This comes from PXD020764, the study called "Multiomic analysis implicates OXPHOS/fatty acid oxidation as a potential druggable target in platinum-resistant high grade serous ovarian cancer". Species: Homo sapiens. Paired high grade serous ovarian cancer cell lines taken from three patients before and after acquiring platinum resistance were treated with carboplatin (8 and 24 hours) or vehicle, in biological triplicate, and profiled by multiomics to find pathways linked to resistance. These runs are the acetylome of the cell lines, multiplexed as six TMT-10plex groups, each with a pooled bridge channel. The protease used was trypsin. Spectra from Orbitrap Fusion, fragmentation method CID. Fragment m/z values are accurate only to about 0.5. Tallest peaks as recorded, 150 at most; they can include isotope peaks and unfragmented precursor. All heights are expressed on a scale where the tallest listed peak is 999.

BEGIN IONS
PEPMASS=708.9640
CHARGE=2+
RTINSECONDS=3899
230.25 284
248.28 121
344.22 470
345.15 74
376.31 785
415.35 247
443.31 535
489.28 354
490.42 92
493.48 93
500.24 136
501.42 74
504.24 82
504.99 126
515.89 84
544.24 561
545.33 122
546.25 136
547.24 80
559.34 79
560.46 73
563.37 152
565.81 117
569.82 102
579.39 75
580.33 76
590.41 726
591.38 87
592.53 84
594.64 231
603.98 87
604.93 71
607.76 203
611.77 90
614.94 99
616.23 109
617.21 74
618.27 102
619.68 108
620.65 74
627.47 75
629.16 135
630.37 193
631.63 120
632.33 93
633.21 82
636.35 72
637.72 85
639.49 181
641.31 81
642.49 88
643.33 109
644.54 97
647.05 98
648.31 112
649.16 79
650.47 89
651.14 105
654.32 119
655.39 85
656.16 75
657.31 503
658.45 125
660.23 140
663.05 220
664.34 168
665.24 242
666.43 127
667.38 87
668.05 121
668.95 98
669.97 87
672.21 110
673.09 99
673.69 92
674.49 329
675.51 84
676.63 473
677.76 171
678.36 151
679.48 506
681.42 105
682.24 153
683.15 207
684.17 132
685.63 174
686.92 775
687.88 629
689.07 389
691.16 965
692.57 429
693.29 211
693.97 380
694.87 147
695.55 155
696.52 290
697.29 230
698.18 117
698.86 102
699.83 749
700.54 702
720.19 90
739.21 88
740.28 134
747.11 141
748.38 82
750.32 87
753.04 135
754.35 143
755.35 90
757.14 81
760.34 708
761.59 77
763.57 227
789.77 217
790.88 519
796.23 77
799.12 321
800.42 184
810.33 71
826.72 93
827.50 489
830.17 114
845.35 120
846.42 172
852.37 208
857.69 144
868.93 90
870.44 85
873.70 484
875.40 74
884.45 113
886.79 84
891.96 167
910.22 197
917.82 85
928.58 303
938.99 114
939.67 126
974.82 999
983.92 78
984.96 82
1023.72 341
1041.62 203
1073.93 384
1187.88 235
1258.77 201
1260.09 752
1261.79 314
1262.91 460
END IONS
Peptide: (tmt)-NVTLK(ac)TIK(tmt) (confidence 0.99)
Mods: a TMT 6/10/11-plex tag on the N-terminus, acetylation on K5 and a TMT 6/10/11-plex tag on K8; Calculated monoisotopic mass: 1415.9117 Da; Mass error: +1.2 ppm; Intensity explained: 29%; Bond coverage: 7 of 7; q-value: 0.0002
Fragment matches: b1 at 344.22, y1 at 376.31, a2 at 415.35, b2 at 443.31, y2 at 489.28, y2 13C at 490.42, b3 at 544.24, b3 13C at 545.33, y3 at 590.41, y3 13C at 591.38, b4-H2O at 639.49, b4 at 657.31, b4 13C at 658.45, p-H2O++ at 699.83, y4 at 760.34, b5-NH3 at 810.33, b5 at 827.50, y5 at 873.70, b6 at 928.58, y6 at 974.82, b7 at 1041.62, y7 at 1073.93